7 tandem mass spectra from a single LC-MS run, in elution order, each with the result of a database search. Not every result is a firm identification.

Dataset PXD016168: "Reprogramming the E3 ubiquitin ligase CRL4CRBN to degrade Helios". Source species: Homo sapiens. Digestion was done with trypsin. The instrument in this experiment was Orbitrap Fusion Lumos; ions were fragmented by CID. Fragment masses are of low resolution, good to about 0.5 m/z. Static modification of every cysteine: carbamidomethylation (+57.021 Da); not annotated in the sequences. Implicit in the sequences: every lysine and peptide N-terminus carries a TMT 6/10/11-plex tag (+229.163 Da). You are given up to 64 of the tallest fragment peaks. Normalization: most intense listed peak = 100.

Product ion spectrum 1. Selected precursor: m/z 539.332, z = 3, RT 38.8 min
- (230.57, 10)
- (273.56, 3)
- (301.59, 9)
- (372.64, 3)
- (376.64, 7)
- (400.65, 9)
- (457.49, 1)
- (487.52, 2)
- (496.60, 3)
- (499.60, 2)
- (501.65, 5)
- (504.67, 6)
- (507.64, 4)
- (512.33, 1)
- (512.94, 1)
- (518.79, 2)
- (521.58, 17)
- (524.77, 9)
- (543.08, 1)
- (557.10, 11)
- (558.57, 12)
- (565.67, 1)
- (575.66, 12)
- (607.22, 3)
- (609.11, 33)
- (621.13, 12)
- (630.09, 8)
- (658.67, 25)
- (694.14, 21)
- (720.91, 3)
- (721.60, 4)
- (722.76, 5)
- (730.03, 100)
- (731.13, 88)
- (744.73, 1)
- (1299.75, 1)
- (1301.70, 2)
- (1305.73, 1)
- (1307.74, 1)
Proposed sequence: AAMGLGARGLLLSR as its M+1 isotope
Certainty: possible
Assignments: y6 (658.67) | y11²⁺ (557.10) | b2 (372.64) | b11²⁺ (621.13) | a1 (273.56) | b1 or y5²⁺ (301.59)

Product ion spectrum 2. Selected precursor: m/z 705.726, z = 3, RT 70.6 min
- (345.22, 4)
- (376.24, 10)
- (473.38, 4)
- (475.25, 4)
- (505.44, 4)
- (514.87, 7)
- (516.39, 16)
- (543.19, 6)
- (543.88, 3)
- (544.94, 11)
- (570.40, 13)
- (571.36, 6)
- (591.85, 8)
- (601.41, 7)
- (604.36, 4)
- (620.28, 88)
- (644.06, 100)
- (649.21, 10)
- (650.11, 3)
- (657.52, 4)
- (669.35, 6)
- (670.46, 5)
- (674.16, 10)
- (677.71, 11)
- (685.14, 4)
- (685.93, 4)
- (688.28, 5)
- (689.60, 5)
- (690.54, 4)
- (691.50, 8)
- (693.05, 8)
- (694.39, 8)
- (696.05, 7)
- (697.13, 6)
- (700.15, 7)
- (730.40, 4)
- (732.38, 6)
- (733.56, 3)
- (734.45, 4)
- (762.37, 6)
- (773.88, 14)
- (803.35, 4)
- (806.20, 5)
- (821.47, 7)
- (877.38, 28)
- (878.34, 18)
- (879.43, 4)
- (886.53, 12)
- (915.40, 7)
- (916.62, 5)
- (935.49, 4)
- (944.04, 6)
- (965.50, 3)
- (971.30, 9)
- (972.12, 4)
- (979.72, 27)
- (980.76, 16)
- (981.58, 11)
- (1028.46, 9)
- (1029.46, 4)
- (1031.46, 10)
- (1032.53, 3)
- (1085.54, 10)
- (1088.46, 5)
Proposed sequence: DCGSLN[Deamidated]GTQILRPPK
Certainty: confident
PTMs: deamidation on N6; Bond coverage: 8 of 14; Source protein: Mediator of DNA damage checkpoint protein 1 (MDC1, Q14676); Species: Homo sapiens
Assignments: y1 (376.24) | y2 (473.38) | y3 (570.40) | y9²⁺ (620.28) | y10²⁺ (677.71) | y13²⁺ (806.20) | b1 (345.22) | b4 (649.21) | b5 (762.37) | b6 (877.38) | b12²⁺ (773.88) | y3+i (571.36) | b4+i (650.11) | b6+i (878.34)

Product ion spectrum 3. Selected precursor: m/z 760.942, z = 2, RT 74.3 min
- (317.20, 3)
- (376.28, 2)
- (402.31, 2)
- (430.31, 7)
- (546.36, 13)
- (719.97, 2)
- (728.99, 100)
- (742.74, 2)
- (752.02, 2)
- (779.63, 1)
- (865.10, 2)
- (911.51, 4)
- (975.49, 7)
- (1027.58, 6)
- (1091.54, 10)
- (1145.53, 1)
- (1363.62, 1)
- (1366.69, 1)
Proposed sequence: SIPSM[Oxidation]VDGLK
Certainty: probable
PTMs: oxidation on M5; Bond coverage: 4 of 9; Source protein: DNA topoisomerase 2-alpha (TOP2A, P11388); Species: Homo sapiens
Assignments: y1 (376.28) | y3 (546.36) | y8 (1091.54) | b1 (317.20) | b2 (430.31) | b7 (975.49) | b9 (1145.53) | a2 (402.31) | precursor-H2O²⁺ (752.02)

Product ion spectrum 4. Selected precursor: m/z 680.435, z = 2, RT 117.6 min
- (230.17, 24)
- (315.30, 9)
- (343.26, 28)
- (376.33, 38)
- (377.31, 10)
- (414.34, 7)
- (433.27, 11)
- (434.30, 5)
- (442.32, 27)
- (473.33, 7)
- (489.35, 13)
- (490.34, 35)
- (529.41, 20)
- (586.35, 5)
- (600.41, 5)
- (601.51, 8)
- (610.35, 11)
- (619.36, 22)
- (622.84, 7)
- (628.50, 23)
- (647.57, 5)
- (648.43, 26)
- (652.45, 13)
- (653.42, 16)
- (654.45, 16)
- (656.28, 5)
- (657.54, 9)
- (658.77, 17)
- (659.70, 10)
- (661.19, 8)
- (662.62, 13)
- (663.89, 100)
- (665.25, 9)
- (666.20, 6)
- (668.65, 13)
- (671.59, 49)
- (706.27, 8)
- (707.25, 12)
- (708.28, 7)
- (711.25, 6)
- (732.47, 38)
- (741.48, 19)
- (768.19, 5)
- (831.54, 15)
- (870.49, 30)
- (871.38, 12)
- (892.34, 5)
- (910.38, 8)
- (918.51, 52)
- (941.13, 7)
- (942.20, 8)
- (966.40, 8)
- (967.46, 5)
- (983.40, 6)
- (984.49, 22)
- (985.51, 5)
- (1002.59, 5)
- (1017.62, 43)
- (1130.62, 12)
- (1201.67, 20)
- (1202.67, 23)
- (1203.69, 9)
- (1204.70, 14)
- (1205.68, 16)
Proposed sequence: LVSVLQ[Deamidated]NK
Certainty: confident
PTMs: deamidation on Q6; Bond coverage: 7 of 7; Source protein: Alanine--tRNA ligase, cytoplasmic (AARS1, P49588); Species: Homo sapiens
Assignments: y1 (376.33) | y2 (490.34) | y3 (619.36) | y4 (732.47) | y5 (831.54) | y6 (918.51) | y7 (1017.62) | b1 (343.26) | b2 (442.32) | b3 (529.41) | b4 (628.50) | b5 (741.48) | b6 (870.49) | b7 (984.49) | y2-NH3 (473.33) | b4-H2O (610.35) | a1 (315.30) | a2 (414.34) | a4 (600.41) | precursor-H2O²⁺ (671.59) | y1+i (377.31) | b6+i (871.38) | b7+i (985.51)

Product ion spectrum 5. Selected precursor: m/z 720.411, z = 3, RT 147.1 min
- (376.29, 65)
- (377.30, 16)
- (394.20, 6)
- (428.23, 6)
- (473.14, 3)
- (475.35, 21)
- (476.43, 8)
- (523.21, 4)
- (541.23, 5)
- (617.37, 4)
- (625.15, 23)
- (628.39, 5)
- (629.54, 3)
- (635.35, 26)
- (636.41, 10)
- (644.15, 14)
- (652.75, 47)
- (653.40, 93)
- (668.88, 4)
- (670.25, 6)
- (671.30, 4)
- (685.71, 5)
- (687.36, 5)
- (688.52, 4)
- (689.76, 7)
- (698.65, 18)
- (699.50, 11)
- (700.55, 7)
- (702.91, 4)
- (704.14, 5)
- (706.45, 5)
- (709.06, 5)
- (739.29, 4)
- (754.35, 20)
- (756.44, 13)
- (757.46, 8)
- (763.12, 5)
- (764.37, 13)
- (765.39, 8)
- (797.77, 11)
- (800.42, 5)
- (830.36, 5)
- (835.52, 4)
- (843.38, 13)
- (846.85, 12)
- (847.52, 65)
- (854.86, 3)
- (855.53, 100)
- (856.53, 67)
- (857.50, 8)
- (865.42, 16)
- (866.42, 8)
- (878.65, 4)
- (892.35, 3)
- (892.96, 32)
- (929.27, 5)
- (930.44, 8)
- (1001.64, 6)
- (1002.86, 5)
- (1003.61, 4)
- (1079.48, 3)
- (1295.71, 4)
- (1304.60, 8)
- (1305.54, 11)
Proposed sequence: AITIAGVPQS[Formyl]VTECVK
Certainty: likely
Lower-ranked matches: AITIAGVPQSVT[Formyl]ECVK - unlikely
The doubt is over which residue is modified.
Source protein: Poly(rC)-binding protein 1 (PCBP1, Q15365); Species: Homo sapiens
Assignments, taking the likeliest candidate: y1 (376.29) | y2 (475.35) | y3 (635.35) | y4 (764.37) | y5 (865.42) | y7 (1079.48) | y9 (1304.60) | y9²⁺ (652.75) | y15²⁺ (930.44) | b4 (628.39) | b6 (756.44) | b7 (855.53) | b12²⁺ (698.65) | b14²⁺ (843.38) | b15²⁺ (892.96) | y3-H2O (617.37) | y1+i (377.30) | y2+i (476.43) | y3+i (636.41) | y4+i (765.39) | b7+i (856.53) | y5+i (866.42)

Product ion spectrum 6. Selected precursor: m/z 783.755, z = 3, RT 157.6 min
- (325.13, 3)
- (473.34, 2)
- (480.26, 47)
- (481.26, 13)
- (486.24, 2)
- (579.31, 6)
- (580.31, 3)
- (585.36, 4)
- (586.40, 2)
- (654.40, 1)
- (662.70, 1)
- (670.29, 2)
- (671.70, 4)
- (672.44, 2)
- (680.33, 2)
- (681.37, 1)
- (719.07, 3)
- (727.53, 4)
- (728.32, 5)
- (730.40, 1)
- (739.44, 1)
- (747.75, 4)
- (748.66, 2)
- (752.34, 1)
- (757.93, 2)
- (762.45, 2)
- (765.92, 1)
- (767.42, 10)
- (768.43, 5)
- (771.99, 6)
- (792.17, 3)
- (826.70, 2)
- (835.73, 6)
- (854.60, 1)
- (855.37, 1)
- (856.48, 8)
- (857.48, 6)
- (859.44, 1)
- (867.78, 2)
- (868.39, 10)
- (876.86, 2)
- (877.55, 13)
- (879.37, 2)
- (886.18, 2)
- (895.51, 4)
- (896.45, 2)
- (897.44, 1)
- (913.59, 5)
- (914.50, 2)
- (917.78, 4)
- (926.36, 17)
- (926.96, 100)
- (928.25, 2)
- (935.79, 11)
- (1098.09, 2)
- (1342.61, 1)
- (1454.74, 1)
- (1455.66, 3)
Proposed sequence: ELISLAGPTDDIQSTVPQVH
Certainty: confident
PTMs: only the fixed ones; Bond coverage: 10 of 19; Source protein: tRNA (32-2'-O)-methyltransferase regulator THADA (THADA, Q6YHU6); Species: Homo sapiens; Peptide ends: one end was not made by the enzyme
Assignments: y4 (480.26) | y5 (579.31) | y6 (680.33) | y7 (767.42) | b3 (585.36) | b4 (672.44) | b6 (856.48) | b7 (913.59) | b12 (1454.74) | b13²⁺ (792.17) | b14²⁺ (835.73) | b16²⁺ (935.79) | b19²⁺ (1098.09) | b16-H2O²⁺ (926.96) | y4+i (481.26) | y5+i (580.31) | b3+i (586.40) | y7+i (768.43) | b7+i (914.50)

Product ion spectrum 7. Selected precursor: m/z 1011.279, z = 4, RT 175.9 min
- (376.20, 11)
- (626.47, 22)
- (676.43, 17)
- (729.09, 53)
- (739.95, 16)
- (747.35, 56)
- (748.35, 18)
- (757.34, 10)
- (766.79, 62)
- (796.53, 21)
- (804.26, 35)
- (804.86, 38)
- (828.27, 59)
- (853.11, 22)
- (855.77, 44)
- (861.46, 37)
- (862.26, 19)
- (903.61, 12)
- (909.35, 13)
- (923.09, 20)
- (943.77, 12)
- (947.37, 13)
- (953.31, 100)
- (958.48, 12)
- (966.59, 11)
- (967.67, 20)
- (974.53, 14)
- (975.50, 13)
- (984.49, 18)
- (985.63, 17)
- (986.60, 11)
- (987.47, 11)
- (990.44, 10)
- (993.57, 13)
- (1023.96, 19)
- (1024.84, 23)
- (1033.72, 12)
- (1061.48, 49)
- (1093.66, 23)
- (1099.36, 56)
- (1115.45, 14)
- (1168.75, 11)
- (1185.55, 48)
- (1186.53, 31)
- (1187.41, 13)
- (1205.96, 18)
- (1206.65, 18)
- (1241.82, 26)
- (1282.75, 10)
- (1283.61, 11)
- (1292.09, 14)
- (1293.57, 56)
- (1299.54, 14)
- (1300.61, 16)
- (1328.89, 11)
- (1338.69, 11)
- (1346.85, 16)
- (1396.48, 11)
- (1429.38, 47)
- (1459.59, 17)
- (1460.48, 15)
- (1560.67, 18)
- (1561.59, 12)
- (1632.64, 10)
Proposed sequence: LQQQMQQHVQLLTQIHLLATCN[Deamidated]PNLNPEASSTR
Certainty: likely
Lower-ranked matches: LQQQMQQHVQLLTQIHLLATCNPNLNPEASSTR as its M+1 isotope - unlikely; LQQQMQQHVQLLTQ[Deamidated]IHLLATCNPNLNPEASSTR - unlikely
Source protein: YY1-associated protein 1 (YY1AP1, Q9H869); Species: Homo sapiens
Assignments, taking the likeliest candidate: y7 (747.35) | y8 (861.46) | y9 (974.53) | y11 (1185.55) | y12 (1300.61) | y15 (1632.64) | y23³⁺ (855.77) | y24²⁺ (1346.85) | y25²⁺ (1396.48) | b8²⁺ (626.47) | b10²⁺ (739.95) | b11²⁺ (796.53) | b12²⁺ (853.11) | b13²⁺ (903.61) | b14²⁺ (967.67) | b16³⁺ (729.09) | b17³⁺ (766.79) | b18²⁺ (1205.96) | b18³⁺ (804.26) | b19³⁺ (828.27) | b20²⁺ (1292.09) | b22²⁺ (1429.38) | b22³⁺ (953.31) | b25³⁺ (1061.48) | b26³⁺ (1099.36) | y12-NH3 (1283.61) | b15²⁺ or b24³⁺ (1023.96) | y23²⁺ or b20-H2O²⁺ (1282.75) | y7+i (748.35) | y8+i (862.26) | y11+i (1186.53)